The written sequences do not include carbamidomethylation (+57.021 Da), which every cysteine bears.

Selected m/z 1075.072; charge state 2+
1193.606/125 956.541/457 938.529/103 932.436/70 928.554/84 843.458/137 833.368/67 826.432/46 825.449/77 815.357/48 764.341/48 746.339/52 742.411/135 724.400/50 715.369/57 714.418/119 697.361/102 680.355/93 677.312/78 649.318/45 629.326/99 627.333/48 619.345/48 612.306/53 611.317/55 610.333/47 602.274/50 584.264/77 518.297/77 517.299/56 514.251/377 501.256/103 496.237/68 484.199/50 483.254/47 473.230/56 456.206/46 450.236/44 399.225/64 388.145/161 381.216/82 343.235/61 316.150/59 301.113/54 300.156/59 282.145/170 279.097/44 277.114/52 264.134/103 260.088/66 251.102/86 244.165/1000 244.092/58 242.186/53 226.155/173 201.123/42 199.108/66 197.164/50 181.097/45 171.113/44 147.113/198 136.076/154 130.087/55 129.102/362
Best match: KLSGDQITLPTTVDYSSVPK [confident, 99%]
Molecular formula: C95H157N23O33
Calculated mass: 2148.1314 Da
Explained intensity: 76%
Precursor neutral mass: 2148.129 Da
Stretches of unproven order: K1-L2, S3-Q6, P10-Y15
Annotated peaks: {"129.10": "y1-H2O", "130.09": "y1-NH3", "136.08": "immonium Y", "147.11": "y1", "171.11": "int PT-CO", "181.10": "int PT-H2O", "199.11": "int PT", "201.12": "int LS", "226.16": "y2-H2O", "242.19": "b2", "244.09": "int DQ", "244.17": "y2", "251.10": "int YS", "260.09": "int SGD", "279.10": "int DY", "282.15": "int PTT-H2O", "300.16": "int PTT", "301.11": "int GDQ", "316.15": "int TVD", "343.24": "y3", "388.15": "int SGDQ", "399.23": "int PTTV", "483.25": "b5-H2O", "514.25": "int PTTVD", "517.30": "y5", "518.30": "b10-H2O(2+)", "611.32": "b6-H2O", "619.35": "b12-H2O(2+)", "629.33": "b6", "677.31": "int PTTVDY", "714.42": "a7", "724.40": "b7-H2O", "742.41": "b7", "825.45": "b8-H2O", "826.43": "b8-NH3", "843.46": "b8", "938.53": "b9-H2O", "956.54": "b9", "1193.61": "y11"}

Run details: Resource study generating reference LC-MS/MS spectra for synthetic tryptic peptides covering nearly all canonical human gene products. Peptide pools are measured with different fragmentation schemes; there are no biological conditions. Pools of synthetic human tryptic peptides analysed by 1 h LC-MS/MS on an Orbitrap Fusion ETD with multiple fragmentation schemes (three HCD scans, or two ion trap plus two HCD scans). Sample conditions: run type: standard. The technique used to fragment the peptides was HCD. Source: synthetic peptides.